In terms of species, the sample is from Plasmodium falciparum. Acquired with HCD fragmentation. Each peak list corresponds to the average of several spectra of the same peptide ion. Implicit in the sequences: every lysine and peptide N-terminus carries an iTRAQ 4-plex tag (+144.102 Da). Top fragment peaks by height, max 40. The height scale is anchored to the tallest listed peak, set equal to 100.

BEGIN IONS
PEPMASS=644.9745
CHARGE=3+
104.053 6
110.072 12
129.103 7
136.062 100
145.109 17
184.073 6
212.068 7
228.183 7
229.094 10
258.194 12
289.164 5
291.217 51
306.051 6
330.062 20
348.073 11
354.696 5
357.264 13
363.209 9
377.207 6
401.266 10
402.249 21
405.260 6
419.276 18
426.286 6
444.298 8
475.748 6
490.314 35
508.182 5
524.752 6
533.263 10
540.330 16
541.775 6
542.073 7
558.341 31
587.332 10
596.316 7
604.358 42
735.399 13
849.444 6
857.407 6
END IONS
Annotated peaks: {"104.053": "immonium M", "145.109": "intact tag", "229.094": "NN internal", "258.194": "b1", "291.217": "y1", "357.264": "b2", "401.266": "y2-H2O", "402.249": "y2-NH3", "419.276": "y2", "426.286": "b3-H2O", "444.298": "b3", "490.314": "y3", "540.330": "b4-H2O", "558.341": "b4", "587.332": "y4-NH3", "604.358": "y4", "735.399": "y5", "849.444": "y6"}
Ranking:
  IVSNSS[Phospho]GTNNMNAQK (prob. 45%)
  IVSNS[Phospho]SGTNNMNAQK (prob. 45%)
  IVSNSSGT[Phospho]NNMNAQK (prob. 5%)
Positional isomers that this scan does not fully resolve.